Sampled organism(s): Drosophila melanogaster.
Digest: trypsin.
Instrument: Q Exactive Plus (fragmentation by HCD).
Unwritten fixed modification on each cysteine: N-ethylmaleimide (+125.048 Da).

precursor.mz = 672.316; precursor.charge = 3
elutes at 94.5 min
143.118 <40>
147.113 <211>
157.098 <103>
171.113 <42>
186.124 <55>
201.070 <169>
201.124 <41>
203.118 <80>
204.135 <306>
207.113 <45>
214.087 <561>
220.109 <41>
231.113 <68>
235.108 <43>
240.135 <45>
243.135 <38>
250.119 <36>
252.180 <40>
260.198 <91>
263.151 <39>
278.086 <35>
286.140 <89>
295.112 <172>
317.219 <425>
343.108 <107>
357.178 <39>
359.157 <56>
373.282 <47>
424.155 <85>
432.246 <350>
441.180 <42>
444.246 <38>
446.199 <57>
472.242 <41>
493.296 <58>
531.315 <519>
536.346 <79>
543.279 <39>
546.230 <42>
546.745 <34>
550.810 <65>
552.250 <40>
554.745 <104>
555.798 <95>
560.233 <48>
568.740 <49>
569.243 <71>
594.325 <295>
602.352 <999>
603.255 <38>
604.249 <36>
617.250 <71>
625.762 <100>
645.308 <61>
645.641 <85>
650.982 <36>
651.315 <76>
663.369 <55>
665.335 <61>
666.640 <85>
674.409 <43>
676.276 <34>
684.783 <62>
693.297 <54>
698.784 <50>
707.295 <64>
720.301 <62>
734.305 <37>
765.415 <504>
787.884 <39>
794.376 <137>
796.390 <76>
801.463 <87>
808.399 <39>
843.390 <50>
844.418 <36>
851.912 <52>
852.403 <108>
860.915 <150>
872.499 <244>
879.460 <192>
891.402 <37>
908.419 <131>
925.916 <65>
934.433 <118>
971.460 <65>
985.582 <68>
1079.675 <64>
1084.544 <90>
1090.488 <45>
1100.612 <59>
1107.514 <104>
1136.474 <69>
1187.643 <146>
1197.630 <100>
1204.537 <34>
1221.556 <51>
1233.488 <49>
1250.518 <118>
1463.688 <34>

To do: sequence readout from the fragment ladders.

The precursor sits at m/z 672.316 with charge 3+, so the neutral mass is 2013.926 Da.

y-ion series, C-terminus onward, starting at 19.018 (water plus a proton):
y1 147.113: +128.095 = K
y2 204.135: +57.022 = G
y3 317.219: +113.084 = L/I
y4 432.246: +115.027 = D
y5 531.315: +99.069 = V
y6 602.352: +71.037 = A
y7 765.415: +163.063 = Y
y8 879.460: +114.045 = N
y9 1107.514: +228.054 = C(+125.05)
y10 1221.556: +114.042 = N
y12 1463.688: +242.132 = possibly E + L/I, or K + N (order not shown)
MH+ minus the last y ion: 551.25 = a gap (residues unknown)

b ladder as read from the N-terminus, with a proton (1.007) as the base:
b2 295.112: +294.105 = possibly F + M(+15.99), or M + Y (order not shown)
b3 424.155: +129.043 = E
b4 552.250: +128.095 = K
b5 665.335: +113.085 = L/I
b6 794.376: +129.041 = E
b7 908.419: +114.043 = N
b8 1136.474: +228.055 = C(+125.05)
b9 1250.518: +114.044 = N

These singly charged ions give only part of the sequence: (294.105 Da)EKLENCNYAVDLGK. Mass does not tell L from I, so L stands for either.

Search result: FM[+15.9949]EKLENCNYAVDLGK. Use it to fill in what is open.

294.105 Da is FM[+15.9949], whose residues add up to 294.104.
Its calculated mass is 2013.918 Da, and the precursor gives 2013.926.

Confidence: firm
Ions assigned: y1 (147.113), y2 (204.135), y3 (317.219), y4 (432.246), y5 (531.315), y6 (602.352), y7 (765.415), y8 (879.460), y9 (1107.514), y10 (1221.556), y12 (1463.688), y13^2 (796.390), y14^2 (860.915), y15^2 (934.433), b2 (295.112), b3 (424.155), b4 (552.250), b5 (665.335), b6 (794.376), b7 (908.419), b8 (1136.474), b8^2 (568.740), b9 (1250.518), b9^2 (625.762), b10^2 (707.295), y2-H2O (186.124), y9-NH3 (1090.488), y10-NH3 (1204.537), y13-NH3^2 (787.884), y14-H2O^2 (851.912), y14-NH3^2 (852.403), b2-CH4SO (231.113), b7-CH4SO (844.418), b7-NH3^2 (446.199), b8-NH3^2 (560.233), b9-NH3 (1233.488), b9-NH3^2 (617.250), b10-NH3^2 (698.784), b11-NH3^2 (734.305), b15-H2O^2 (925.916), parent-CH4SO^3 (650.982), parent-NH3^3 (666.640), internal-AV-CO (143.118), internal-AV (171.113), internal-YA-CO (207.113), internal-YA (235.108), internal-LE (243.135), internal-AVD (286.140), internal-NC (343.108), internal-LEN (357.178), parent-CH4SO^3 iso1 (651.315)